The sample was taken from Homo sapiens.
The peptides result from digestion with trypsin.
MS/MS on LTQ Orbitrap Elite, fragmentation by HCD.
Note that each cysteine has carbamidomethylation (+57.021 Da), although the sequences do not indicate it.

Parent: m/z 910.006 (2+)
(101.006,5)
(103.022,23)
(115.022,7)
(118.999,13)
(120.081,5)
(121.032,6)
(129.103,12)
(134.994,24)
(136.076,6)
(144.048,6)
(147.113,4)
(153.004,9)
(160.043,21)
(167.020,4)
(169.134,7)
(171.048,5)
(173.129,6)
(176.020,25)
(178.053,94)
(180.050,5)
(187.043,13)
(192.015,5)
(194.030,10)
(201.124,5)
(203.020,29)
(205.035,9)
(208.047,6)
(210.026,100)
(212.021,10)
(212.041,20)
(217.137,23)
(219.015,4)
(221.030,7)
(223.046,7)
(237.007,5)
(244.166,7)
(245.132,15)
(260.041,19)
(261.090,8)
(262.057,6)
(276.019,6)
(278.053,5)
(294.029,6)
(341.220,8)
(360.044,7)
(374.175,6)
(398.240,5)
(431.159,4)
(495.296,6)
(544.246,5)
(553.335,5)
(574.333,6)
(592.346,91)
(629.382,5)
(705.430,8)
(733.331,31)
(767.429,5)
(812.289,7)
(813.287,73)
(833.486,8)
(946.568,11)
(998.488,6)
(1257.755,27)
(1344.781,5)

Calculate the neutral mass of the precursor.
1817.997 Da, found by subtracting 1.00728 from the m/z and multiplying the difference by 2.

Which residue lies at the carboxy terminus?
Lysine [K].

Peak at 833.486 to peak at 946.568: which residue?
A difference of 113.082 is observed; it matches leucine or isoleucine (L/I), residue mass 113.084.

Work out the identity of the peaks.
129.103 = y1-H2O; 147.113 = y1; 217.137 = a2; 244.166 = y2; 245.132 = b2; 341.220 = y3; 374.175 = b3; 398.240 = y4; 495.296 = y5; 544.246 = b5-H2O; 553.335 = PTLLQ internal; 592.346 = y6; 629.382 = y12++; 705.430 = y7; 833.486 = y8; 946.568 = y9; 1257.755 = y12; 1344.781 = y13

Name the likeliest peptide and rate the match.
IMETSPTLLQIPPGPPK, firm